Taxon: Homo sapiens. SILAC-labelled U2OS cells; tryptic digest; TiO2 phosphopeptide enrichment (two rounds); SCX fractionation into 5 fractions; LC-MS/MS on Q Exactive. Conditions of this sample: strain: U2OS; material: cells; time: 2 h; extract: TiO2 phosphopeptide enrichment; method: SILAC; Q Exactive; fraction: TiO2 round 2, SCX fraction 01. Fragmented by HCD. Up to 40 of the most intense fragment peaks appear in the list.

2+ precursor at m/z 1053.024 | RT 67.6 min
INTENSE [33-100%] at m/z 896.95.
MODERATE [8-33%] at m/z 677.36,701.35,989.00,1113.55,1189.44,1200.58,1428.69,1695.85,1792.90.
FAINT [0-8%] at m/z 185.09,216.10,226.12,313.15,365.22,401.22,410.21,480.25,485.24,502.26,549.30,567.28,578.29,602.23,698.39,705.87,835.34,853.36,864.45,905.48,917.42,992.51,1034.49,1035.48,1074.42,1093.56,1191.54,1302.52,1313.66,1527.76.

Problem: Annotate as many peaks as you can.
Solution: {"y6": 701.35, "y8 +SE": 917.42, "y10 +PV": 1113.55, "y11 +S": 1200.58, "y12 +L": 1313.66, "y13 +D": 1428.69, "y14 +V": 1527.76, "y16 +PA": 1695.85, "y17 +P": 1792.90, "y17++": 896.95, "y19++ +PS": 989.00, "b3 +GAP": 226.12, "b4 +S": 313.15, "b5 +P": 410.21, "b7 +PA": 578.29, "b8 +V": 677.36, "b10 +DL": 905.48, "b11 +S": 992.51, "internal PS": 185.09, "internal PPAV": 365.22, "internal PPAVD": 480.25, "internal PSPPAV": 549.30}

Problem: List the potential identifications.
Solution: GAPSPPAVDLSPVSEPEEQAK
Assignment confidence: secure, 99%

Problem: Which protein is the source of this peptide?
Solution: Eukaryotic translation initiation factor 4 gamma 1 (EIF4G1, Q04637), residues 406 to 426.

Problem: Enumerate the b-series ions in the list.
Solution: b3, b4, b5, b7, b8, b10 and b11.

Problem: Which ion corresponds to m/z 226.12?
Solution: The ion b3 gives the peak at m/z 226.12; it corresponds to the first 3 residues (GAP), charge 1+.